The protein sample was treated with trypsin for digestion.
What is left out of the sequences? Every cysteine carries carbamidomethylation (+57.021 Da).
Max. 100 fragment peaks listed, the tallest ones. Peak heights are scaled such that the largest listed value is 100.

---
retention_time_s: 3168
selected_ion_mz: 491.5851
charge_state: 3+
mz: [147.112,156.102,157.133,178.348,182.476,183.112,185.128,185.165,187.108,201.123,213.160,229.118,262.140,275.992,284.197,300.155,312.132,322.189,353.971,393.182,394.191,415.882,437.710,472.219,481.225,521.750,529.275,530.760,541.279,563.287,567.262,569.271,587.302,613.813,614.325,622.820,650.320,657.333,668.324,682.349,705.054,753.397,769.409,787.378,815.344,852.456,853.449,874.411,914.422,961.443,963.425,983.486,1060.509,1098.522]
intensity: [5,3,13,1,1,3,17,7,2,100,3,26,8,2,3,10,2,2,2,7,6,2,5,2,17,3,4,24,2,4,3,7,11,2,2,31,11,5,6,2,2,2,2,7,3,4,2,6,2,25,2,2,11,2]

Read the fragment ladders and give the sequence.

The neutral mass calculated from the precursor m/z 491.5851 and charge 3+ is 1471.733 Da.

From a start of water plus a proton (19.018), the y ions read from the C-terminal end:
y1 147.112: +128.094 = K
y2 262.140: +115.028 = D
y3 393.182: +131.042 = M
y5 563.287: +170.105 = maybe A + V, or G + L/I; order not shown
y6 650.320: +87.033 = S
y7 787.378: +137.058 = H
y8 874.411: +87.033 = S
y9 961.443: +87.032 = S
y10 1060.509: +99.066 = V
MH+ exceeds the last y ion by 412.23, corresponding to a stretch of undetermined residues

b series | from N-terminus | start H+ (1.007):
b2 229.118: +228.111 = maybe D + L/I, or E + V, or M + P; order not shown
b3 300.155: +71.037 = A

Joining the ladders at b 300.155 and y 1060.509: 113.08 = L/I

Partial sequence: [gap 228.111]ALVSSHS[gap 170.105]MDK. Leu and Ile weigh the same, so both are written L.

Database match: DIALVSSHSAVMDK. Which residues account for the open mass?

228.111: DI, 228.111 by calculation
170.105: AV, 170.106 by calculation
Total: 1471.734 Da calculated, 1471.733 Da from the precursor.

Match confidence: near certain, 99%
Fragment ions: y1 = 147.112, internal IA-CO = 157.133, internal IA = 185.128, internal LV-CO = 185.165, internal VS = 187.108, a2 = 201.123, internal LV = 213.160, b2 = 229.118, y2 = 262.140, internal ALV = 284.197, b3 = 300.155, internal SSH = 312.132, y3 = 393.182, y7^2 = 394.191, y8^2 = 437.710, y9-H2O^2 = 472.219, y9^2 = 481.225, y10-H2O^2 = 521.750, y10^2 = 530.760, y5 = 563.287, y11^2 = 587.302, y12-H2O^2 = 613.813, y12^2 = 622.820, y6 = 650.320, y7 = 787.378, y8 = 874.411, y9 = 961.443, y10 = 1060.509